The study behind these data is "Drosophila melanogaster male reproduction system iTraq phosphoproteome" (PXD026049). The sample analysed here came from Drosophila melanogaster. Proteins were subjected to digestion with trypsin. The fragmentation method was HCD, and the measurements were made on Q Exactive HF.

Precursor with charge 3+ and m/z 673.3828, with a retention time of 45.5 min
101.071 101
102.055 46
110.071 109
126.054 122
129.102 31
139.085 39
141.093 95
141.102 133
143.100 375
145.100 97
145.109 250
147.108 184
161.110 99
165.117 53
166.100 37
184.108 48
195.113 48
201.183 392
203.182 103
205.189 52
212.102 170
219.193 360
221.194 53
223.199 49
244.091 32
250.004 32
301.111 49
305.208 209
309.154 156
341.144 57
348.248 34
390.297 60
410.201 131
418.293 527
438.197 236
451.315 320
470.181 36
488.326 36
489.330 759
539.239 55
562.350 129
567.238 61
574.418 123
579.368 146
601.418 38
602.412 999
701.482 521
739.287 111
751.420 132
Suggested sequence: (itraq8)-IALVPPNEEGDQK(itraq8)
How sure: 99%
PTMs: an iTRAQ 8-plex tag on the N-terminus and an iTRAQ 8-plex tag on K13
Elemental formula: C75[13C]14H148N22[15N]2O28
Monoisotopic mass: 2017.1305 Da
Share of listed intensity explained: 62%
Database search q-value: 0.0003
Protein match: GH11711p (CG17093, Q9VKT1)
Residues: 209-221
Ion assignments: [(451.315, "y1"), (579.368, "y2"), (751.420, "y4"), (418.293, "b1"), (489.330, "b2"), (602.412, "b3"), (701.482, "b4"), (562.350, "y2-NH3"), (390.297, "a1"), (574.418, "a3"), (184.108, "int. PN-CO"), (195.113, "int. PP"), (212.102, "int. PN"), (244.091, "int. NE"), (301.111, "int. GDQ"), (309.154, "int. PPN"), (341.144, "int. PNE"), (438.197, "int. PPNE"), (470.181, "int. PNEE"), (567.238, "int. PPNEE"), (101.071, "imm(Q)"), (102.055, "imm(E)"), (305.208, "tag ion")]